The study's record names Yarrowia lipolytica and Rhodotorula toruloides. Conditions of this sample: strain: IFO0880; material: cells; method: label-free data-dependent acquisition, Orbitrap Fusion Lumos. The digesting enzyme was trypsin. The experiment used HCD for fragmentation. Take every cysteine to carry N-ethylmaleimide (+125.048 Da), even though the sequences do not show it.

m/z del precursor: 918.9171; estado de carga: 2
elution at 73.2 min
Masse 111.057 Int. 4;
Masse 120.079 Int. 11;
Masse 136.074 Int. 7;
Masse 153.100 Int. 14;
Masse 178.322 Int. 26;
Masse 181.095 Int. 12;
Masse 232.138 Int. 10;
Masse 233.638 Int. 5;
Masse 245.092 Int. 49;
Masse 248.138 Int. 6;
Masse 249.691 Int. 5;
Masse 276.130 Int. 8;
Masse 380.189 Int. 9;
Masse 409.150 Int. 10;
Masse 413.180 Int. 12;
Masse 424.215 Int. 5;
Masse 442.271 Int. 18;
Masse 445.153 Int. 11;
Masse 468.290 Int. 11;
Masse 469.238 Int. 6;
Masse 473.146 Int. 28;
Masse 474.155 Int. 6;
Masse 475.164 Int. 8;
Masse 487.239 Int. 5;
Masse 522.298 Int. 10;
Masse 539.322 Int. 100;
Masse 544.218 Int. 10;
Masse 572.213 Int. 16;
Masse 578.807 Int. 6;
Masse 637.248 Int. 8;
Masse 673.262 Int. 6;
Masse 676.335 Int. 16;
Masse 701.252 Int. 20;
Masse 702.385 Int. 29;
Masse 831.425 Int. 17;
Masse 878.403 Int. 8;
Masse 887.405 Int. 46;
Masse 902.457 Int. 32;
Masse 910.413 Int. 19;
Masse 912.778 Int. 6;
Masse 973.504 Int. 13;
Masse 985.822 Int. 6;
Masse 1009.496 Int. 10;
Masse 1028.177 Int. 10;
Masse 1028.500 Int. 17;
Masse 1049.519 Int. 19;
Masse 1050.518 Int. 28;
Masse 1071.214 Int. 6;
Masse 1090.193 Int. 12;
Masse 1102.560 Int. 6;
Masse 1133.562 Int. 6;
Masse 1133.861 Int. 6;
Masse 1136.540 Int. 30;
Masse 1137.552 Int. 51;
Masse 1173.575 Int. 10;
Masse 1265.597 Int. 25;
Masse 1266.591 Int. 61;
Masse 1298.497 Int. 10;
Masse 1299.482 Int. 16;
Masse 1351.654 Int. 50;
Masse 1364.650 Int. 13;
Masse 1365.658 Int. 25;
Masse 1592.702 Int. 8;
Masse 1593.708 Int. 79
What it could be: {"PM(ox)CVESFAEYPPLGR": "95%"}
Calculated mass: 1835.8222 Da | Error: -1.4 ppm | Share of listed intensity explained: 40%
Peak assignments:
immonium F: 120.079
immonium Y: 136.074
b2-CH4SO: 181.095
y2: 232.138
b2: 245.092
b3-CH4SO: 409.150
y4: 442.271
a3: 445.153
b3: 473.146
int M(ox)CV: 475.164
y5-NH3: 522.298
y5: 539.322
a4: 544.218
b4: 572.213
a5: 673.262
b5: 701.252
y6: 702.385
y7: 831.425
y8: 902.457
y9: 1049.519
y11: 1265.597
b10: 1298.497